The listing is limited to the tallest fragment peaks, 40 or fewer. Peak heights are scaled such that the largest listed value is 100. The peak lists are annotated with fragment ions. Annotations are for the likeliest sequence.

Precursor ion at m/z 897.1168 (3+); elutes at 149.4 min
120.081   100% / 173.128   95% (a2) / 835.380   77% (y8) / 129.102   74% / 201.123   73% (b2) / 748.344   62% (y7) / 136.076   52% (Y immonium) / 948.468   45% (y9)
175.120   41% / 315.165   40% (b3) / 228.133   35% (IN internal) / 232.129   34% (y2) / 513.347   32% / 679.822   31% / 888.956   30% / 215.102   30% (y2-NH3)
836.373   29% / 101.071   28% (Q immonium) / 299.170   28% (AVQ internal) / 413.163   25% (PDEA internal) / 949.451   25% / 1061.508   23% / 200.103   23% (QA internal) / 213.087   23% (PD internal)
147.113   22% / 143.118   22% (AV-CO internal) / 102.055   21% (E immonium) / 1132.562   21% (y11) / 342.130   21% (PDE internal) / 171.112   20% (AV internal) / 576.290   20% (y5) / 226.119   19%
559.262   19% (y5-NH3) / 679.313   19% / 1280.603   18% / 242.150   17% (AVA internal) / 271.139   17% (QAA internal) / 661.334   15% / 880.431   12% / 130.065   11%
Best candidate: SINPDEAVAYGAAVQAAILSGDKSENV - 90%
PTMs: none
Calculated mass: 2688.3243 Da
From protein: Heat shock cognate 71 kDa protein (HSPA8, P11142)
Location: 362-388
Species: Homo sapiens
Precursor neutral mass: 2688.329 Da

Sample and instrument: The sample was obtained from Homo sapiens. Recorded for this sample: strain: primary erythroid progenitor (CFU-E) cells; material: whole cell lysate; clinical group: healthy donor; treatment: unstimulated, growth factor deprived; method: label-free LC-MS/MS, Q Exactive. Fragmentation used: HCD.